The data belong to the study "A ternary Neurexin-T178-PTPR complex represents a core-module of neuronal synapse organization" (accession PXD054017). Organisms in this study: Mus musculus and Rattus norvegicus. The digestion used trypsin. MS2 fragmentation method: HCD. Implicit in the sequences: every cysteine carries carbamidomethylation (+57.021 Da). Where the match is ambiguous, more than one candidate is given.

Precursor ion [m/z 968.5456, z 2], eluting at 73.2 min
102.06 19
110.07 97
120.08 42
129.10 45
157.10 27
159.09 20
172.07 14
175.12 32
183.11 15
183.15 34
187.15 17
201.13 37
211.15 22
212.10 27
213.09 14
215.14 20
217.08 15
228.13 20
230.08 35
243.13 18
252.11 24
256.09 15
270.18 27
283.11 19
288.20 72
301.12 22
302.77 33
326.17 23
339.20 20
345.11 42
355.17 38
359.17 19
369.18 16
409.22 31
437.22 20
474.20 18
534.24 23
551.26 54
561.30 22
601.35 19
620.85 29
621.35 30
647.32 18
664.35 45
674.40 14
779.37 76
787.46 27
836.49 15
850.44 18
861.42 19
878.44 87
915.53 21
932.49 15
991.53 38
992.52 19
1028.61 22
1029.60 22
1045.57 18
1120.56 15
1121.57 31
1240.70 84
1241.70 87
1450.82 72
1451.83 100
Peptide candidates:
1) GVLSEPLPDLQLLTGDIR (0.99)
Modified residues: none
Molecular formula: C86H146N22O28
Calculated monoisotopic mass: 1935.0677 Da
Mass error: +4.6 ppm
Matched intensity: 38%
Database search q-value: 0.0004
Observed mass: 1935.077 Da
Fragment ions:
y(13) M+1	1451.83
y(11) M+1	1241.70
y(11)	1240.70
y(2)	288.20
y(13)	1450.82
a(2)	129.10
y(1)	175.12
y(11) 2+ M+1	621.35
y(11) 2+	620.85
y(7)	787.46
b(2)	157.10
b(3)	270.18
LPD internal	326.17
y(5)	561.30
y(9)	1028.61
y(8)	915.53
b(4)-H2O	339.20
immonium E	102.06
y(6)	674.40